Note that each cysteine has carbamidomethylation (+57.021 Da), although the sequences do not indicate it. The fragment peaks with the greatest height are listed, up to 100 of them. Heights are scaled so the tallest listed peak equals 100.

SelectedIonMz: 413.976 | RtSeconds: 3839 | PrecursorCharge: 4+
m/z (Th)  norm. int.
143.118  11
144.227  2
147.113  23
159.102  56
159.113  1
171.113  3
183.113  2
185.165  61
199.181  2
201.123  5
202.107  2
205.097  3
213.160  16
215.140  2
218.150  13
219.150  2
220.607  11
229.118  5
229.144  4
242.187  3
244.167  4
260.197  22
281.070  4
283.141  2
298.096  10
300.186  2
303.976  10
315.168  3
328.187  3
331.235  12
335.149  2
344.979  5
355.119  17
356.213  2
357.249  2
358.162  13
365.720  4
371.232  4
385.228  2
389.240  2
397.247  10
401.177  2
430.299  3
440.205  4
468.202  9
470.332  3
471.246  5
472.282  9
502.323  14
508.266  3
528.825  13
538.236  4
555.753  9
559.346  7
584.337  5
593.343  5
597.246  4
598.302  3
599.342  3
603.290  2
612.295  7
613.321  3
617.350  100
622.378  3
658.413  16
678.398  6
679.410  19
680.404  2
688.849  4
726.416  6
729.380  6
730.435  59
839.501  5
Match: CHGLELDRELVLAK
Estimated confidence: near certain
Mods: only the fixed ones
Elemental formula: C71H121N21O22S
Calculated monoisotopic mass: 1651.8716 Da
From protein: Inhibin alpha chain (INHA, P07994)
Location: 18-31
Measured neutral mass: 1651.875 Da
Specificity: one end was not made by the enzyme
Order not shown by the fragments: C1-H2, D7-E9
Peak assignments: y1 = 147.11, y2-NH3 = 201.12, y2 = 218.15, b2 = 298.10, y3 = 331.24, b3 = 355.12, internal ELD = 358.16, internal DRE = 401.18, y4 = 430.30, a4 = 440.21, b4 = 468.20, internal LELD = 471.25, y8^2 = 472.28, y9^2 = 528.83, b9^2 = 555.75, y10-H2O^2 = 584.34, y10^2 = 593.34, b5 = 597.25, b10-H2O^2 = 603.29, b10^2 = 612.30, y12^2 = 678.40

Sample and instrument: The specimen is from Bos taurus. Recorded for this sample: material: testes parenchyma. For digestion, trypsin was used. The spectra come from Q Exactive, and fragmentation was by HCD.